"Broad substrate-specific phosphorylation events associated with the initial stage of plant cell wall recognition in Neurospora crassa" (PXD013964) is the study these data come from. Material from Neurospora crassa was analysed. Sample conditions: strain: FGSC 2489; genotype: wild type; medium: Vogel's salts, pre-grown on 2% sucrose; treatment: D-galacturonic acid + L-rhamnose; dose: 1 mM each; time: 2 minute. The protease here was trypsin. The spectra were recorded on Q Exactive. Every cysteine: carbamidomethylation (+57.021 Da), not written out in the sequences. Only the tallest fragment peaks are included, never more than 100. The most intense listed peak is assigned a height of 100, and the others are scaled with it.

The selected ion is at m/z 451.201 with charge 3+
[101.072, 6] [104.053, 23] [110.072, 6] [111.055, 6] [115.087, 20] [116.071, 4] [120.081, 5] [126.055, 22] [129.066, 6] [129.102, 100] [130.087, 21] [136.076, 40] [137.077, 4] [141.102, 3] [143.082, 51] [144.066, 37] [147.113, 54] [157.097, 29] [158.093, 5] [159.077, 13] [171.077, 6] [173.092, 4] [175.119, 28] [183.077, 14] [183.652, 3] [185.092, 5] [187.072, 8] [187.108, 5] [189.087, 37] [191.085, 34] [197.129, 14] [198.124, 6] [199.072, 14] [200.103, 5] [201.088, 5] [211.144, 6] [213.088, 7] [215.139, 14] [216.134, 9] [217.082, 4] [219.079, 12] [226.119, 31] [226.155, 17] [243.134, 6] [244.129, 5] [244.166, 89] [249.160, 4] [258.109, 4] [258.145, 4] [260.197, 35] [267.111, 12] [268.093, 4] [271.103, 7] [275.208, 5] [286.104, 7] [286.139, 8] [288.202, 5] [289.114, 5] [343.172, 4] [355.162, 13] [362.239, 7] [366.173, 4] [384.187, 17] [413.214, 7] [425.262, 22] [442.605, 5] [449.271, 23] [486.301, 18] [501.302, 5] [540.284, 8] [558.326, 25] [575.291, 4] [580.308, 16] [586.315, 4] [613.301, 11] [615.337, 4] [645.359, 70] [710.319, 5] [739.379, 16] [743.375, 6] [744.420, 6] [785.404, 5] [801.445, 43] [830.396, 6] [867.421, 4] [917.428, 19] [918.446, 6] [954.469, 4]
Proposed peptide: DTSMSSYMSSKK
Certainty: confident, 99%
Theoretical neutral mass: 1350.5796 Da
Source protein: Heat shock protein 80 (hsp80, Q1K7L5)
Location: 596-607
Measured neutral mass: 1350.581 Da
Order not shown by the fragments: D1-T2, S3-M4
Peak identities: 104.053 = M immonium; 129.102 = y1-H2O+; 130.087 = y1-NH3+; 136.076 = Y immonium; 147.113 = y1+; 189.087 = a2+; 199.072 = b2-H2O+; 216.134 = y4-H2O++; 217.082 = b2+; 275.208 = y2+; 286.104 = b3-H2O+; 362.239 = y3+; 449.271 = y4+; 580.308 = y5+; 743.375 = y6+; 830.396 = y7+; 917.428 = y8+